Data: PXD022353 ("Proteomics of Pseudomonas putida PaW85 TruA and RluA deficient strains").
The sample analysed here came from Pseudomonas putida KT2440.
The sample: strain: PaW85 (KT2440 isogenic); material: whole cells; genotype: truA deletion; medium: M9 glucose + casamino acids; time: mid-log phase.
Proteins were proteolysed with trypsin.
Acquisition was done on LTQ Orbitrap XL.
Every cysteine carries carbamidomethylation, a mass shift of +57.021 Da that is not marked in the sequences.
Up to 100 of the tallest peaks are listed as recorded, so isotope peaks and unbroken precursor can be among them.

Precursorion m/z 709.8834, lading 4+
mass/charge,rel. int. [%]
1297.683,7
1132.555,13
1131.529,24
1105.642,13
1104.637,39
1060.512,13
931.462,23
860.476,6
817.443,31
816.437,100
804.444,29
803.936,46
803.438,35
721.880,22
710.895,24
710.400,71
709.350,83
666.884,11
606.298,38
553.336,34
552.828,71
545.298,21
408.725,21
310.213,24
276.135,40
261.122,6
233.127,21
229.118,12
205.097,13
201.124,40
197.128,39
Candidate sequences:
1. DLDKLLAQETGLPVIVAEDPLTCVAR, probability 90%
Elemental formula: C124H210N32O41S
Monoisotopic mass: 2835.5052 Da
Error: -0.2 ppm
Intensity explained: 41%
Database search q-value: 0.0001
Protein's organism: Pseudomonas putida
Stretches of unproven order: D1-L2, D3-L12, V14-V16, P20-L21, T22-R26
Assigned peaks:
606.298,y5
816.437,y7
408.725,y7++
931.462,y8
1060.512,y9
1131.529,y10
721.880,y13++
229.118,b2
1297.683,b12
201.124,a2
197.128,PV internal
310.213,LPV internal
817.443,y7 isotope